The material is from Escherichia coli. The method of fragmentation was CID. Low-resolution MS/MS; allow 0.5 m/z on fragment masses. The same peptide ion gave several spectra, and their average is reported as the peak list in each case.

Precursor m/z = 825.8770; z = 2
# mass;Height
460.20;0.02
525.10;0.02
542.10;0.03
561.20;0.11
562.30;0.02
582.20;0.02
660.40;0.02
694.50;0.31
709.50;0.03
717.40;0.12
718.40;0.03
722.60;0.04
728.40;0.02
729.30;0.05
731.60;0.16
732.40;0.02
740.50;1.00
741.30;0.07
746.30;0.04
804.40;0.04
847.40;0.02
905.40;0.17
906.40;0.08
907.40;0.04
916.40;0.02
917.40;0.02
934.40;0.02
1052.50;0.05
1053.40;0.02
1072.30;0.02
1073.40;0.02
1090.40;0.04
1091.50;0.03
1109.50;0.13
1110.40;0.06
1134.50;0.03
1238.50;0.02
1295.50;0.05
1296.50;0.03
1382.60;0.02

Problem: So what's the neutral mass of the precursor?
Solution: The value is 1649.739 Da, the product of (m/z − 1.00728) and 2.

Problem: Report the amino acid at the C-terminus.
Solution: Arginine, R.

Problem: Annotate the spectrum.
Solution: 460.20 (y4) | 561.20 (y5) | 660.40 (y6) | 717.40 (y7) | 804.40 (y8) | 905.40 (y9) | 1052.50 (y10) | 1109.50 (y11) | 1238.50 (y12) | 1295.50 (y13) | 1382.60 (y14) | 740.50 (y15^2) | 542.10 (b6) | 746.30 (b8) | 847.40 (b9) | 934.40 (b10) | 1090.40 (b12) | 731.60 (y15-H2O^2) | 525.10 (b6-NH3) | 582.20 (b7-NH3) | 728.40 (b8-H2O) | 729.30 (b8-NH3) | 916.40 (b10-H2O) | 1073.40 (b12-NH3) | 562.30 (y5 M+1) | 718.40 (y7 M+1) | 1053.40 (y10 M+1) | 1110.40 (y11 M+1) | 1296.50 (y13 M+1)

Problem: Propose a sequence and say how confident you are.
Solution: GNPSGEGFTSGVTNNGR
How sure: confident

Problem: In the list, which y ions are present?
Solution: y4, y5, y6, y7, y8, y9, y10, y11, y12, y13, y14 and y15.

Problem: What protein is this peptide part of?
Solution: Outer membrane porin C (ompC, P06996), residues 175 to 191.

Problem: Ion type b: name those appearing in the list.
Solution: b6, b8, b9, b10 and b12.